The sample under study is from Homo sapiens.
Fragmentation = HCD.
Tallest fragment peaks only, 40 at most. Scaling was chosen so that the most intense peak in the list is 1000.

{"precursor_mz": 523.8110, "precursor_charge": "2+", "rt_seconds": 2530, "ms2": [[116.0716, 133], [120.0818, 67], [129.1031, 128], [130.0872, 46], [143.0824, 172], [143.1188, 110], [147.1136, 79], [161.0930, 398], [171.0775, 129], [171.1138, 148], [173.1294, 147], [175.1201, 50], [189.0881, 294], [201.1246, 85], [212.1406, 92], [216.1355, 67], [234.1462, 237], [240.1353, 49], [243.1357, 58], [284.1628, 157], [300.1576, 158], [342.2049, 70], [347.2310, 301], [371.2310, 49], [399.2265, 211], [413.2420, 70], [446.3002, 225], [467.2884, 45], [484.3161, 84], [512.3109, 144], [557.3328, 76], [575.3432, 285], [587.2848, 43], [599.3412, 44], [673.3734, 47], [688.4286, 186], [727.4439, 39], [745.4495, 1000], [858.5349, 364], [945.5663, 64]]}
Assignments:
mz,ion
147.1136,y1+
234.1462,y2+
347.2310,y3+
446.3002,y4+
575.3432,y5+
688.4286,y6+
745.4495,y7+
858.5349,y8+
945.5663,y9+
189.0881,b2+
129.1031,y1-H2O+
130.0872,y1-NH3+
216.1355,y2-H2O+
557.3328,y5-H2O+
727.4439,y7-H2O+
171.0775,b2-H2O+
284.1628,b3-H2O+
161.0930,a2+
143.1188,internal LG-CO
171.1138,internal LG
173.1294,internal SL-CO
201.1246,internal SL
243.1357,internal IE
300.1576,internal GIE
342.2049,internal IEV
371.2310,internal SLGI
399.2265,internal GIEV
413.2420,internal LGIE
Best hit: TSLGIEVLSK
Certainty: 99%
Close rivals: none in contention
Formula: C46H83N11O16
Error: +5.3 ppm
Source protein: Glutathione hydrolase 7 (GGT7, Q9UJ14)
Protein positions: 150-159
Neutral mass: 1045.607 Da
Residues the ladder does not order: none